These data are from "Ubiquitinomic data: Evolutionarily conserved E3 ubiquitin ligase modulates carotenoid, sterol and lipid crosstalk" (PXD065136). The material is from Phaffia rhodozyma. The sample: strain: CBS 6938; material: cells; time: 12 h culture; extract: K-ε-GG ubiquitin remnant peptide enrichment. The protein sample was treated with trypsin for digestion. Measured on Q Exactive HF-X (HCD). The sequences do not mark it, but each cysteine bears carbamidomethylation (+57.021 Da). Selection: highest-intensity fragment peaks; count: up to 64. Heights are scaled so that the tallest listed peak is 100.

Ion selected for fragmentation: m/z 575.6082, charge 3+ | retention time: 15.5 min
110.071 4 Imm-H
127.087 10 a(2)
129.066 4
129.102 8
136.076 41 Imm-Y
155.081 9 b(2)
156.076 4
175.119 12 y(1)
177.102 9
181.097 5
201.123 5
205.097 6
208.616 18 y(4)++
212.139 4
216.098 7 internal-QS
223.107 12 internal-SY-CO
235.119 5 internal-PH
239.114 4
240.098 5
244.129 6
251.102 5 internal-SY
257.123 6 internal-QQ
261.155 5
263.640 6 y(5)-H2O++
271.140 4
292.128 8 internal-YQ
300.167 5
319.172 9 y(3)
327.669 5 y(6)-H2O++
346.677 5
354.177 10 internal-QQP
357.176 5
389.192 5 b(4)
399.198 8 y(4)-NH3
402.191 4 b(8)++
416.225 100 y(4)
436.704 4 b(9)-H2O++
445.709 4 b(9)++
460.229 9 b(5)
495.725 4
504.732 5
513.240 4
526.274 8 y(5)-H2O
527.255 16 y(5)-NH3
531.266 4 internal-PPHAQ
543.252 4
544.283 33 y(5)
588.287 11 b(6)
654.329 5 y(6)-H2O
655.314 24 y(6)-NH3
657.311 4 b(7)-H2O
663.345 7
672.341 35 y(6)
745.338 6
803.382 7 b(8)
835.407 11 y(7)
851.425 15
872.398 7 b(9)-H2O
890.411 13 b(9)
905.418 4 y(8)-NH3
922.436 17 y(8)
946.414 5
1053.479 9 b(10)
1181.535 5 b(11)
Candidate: GPPHAQSQSYQQPSGR
Match confidence: 99%
PTMs: none
Chemical formula: C72H109N25O25
Share of listed intensity explained: 79%
Bond coverage: 11 of 15
Protein: Uncharacterized mRNA-associated protein RAP55 (A0A0F7SN46)
Observed mass: 1723.803 Da